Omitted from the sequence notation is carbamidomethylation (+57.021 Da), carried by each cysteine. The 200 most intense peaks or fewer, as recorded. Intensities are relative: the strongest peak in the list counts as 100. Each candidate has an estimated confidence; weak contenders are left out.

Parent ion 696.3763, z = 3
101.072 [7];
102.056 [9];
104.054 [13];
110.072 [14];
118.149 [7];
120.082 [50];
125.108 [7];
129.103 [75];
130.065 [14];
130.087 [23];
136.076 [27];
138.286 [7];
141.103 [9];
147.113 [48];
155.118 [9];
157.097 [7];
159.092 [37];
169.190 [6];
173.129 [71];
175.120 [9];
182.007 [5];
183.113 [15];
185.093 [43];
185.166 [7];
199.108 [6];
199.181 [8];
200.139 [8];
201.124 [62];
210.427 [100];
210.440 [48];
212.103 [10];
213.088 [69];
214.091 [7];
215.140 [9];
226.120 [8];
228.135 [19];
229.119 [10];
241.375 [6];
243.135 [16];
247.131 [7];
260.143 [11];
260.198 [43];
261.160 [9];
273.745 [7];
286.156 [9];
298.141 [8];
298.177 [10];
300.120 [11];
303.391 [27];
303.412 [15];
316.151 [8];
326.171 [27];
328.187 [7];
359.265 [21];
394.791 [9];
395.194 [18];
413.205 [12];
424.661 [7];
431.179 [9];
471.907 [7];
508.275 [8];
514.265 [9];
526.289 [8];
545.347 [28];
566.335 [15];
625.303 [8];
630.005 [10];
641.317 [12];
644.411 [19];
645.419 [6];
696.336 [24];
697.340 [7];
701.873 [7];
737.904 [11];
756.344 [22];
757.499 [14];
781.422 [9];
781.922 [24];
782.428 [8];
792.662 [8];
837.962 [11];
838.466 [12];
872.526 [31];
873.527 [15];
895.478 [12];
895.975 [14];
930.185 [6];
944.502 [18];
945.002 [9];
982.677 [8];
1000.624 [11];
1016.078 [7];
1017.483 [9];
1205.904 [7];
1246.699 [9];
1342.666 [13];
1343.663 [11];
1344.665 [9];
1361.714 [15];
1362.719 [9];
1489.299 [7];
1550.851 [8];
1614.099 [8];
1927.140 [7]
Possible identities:
#1 LSPDLSLDDMKDIVWVIK - 99%
Mods: none
Elemental formula: C95H155N21O29S
Calculated monoisotopic mass: 2086.1020 Da
Intensity explained: 47%
Backbone bonds with an ion: 16 of 17
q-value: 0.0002
Source protein: Dihydroorotate dehydrogenase (quinone), mitochondrial (Dhod, P32748)
Taxon: Drosophila melanogaster
Measured neutral mass: 2086.107 Da
Peak assignments:
mz,ion
147.11,y1
260.20,y2
359.27,y3
545.35,y4
644.41,y5
757.50,y6
872.53,y7
1000.62,y8
566.34,y9 2+
1246.70,y10
1361.71,y11
737.90,y12 2+
781.42,y13 2+
837.96,y14 2+
895.48,y15 2+
201.12,b2
298.18,b3
413.21,b4
526.29,b5
129.10,y1-H2O
130.09,y1-NH3
183.11,b2-H2O
395.19,b4-H2O
508.28,b5-H2O
173.13,a2
298.14,int(DLS-H2O)
300.12,int(SPD)
316.15,int(DLS)
326.17,int(PDL)
328.19,int(DIV)
431.18,int(SLDD)
514.27,int(DIVW)
641.32,int(PDLSLD)
104.05,M immonium
159.09,W immonium
645.42,y5 isotope
838.47,y14 2+ isotope
873.53,y7 isotope
895.98,y15 2+ isotope
1362.72,y11 isotope

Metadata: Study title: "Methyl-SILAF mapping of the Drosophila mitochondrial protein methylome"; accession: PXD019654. Sample origin: Drosophila melanogaster. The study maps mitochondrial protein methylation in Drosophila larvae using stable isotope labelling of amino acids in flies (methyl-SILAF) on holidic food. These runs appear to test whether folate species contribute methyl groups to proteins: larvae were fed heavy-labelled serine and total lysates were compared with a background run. Digestion: trypsin. Spectra were acquired by HCD fragmentation.